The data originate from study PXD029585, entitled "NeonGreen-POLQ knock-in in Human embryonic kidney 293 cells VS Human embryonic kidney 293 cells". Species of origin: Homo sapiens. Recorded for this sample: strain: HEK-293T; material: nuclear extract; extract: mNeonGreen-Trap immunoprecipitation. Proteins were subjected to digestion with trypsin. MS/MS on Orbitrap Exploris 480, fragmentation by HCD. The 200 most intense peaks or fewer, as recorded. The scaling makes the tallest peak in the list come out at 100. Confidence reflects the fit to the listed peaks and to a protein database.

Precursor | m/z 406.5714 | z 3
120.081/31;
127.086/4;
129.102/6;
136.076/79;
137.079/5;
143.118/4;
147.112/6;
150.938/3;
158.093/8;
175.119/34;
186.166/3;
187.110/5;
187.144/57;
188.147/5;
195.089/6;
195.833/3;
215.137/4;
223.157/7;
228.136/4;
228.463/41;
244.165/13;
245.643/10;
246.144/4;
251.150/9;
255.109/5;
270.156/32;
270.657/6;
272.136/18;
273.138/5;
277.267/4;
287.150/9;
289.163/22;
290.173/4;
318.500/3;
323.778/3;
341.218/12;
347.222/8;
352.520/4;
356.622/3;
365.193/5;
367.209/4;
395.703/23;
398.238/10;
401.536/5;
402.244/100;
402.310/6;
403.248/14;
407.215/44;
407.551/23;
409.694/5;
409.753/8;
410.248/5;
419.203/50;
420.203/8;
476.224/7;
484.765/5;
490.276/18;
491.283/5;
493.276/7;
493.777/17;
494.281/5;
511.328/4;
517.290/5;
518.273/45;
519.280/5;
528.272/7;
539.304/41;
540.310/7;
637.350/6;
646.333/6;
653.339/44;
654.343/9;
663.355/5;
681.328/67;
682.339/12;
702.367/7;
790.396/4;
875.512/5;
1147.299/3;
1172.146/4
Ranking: {"TIQGHGLLGPPK": "90%"}
Mods: none | Backbone bonds with an ion: 8 of 11 | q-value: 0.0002 | Source protein: Zinc finger protein 362 (ZNF362, Q5T0B9) | Protein positions: 178-189 | Taxon: Homo sapiens | Residues whose order the peaks leave open: T1-I2, H5-L7
Fragment annotation: y1 147.11, y2 244.17, y3 341.22, y4 398.24, y5 511.33, y8^2 409.75, y9 875.51, b2 215.14, y1-H2O 129.10, y10-NH3^2 493.78, a2 187.14, a2 M+1 188.15, y10-NH3^2 M+1 494.28